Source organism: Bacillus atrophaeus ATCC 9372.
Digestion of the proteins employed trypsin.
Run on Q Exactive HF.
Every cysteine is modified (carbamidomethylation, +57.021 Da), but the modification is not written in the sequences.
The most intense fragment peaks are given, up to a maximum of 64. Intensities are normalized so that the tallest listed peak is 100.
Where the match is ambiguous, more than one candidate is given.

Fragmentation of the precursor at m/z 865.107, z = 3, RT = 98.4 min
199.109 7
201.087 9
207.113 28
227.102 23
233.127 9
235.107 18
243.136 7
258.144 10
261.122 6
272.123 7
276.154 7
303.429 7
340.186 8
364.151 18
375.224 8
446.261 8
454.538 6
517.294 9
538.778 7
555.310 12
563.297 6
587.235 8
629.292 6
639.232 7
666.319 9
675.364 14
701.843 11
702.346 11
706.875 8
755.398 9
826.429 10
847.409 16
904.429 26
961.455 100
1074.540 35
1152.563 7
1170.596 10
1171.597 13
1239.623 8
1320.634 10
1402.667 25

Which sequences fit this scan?
AVAEALAEAKDTYSVIGGGDSAAAVEK
ID confidence: high, 99%

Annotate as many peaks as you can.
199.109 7 ?
201.087 9 internal AE
207.113 28 ?
227.102 23 ?
233.127 9 ?
235.107 18 ?
243.136 7 ?
258.144 10 y2-H2O
261.122 6 ?
272.123 7 internal AEA
276.154 7 y2
303.429 7 ?
340.186 8 ?
364.151 18 ?
375.224 8 y3
446.261 8 y4
454.538 6 ?
517.294 9 y5
538.778 7 ?
555.310 12 b6
563.297 6 ?
587.235 8 ?
629.292 6 ?
639.232 7 ?
666.319 9 ?
675.364 14 y7
701.843 11 b14-H2O²⁺
702.346 11 b14-NH3²⁺
706.875 8 ?
755.398 9 b8
826.429 10 b9
847.409 16 y9
904.429 26 y10
961.455 100 y11
1074.540 35 y12
1152.563 7 ?
1170.596 10 b12
1171.597 13 b12 isotope
1239.623 8 ?
1320.634 10 ?
1402.667 25 b14-H2O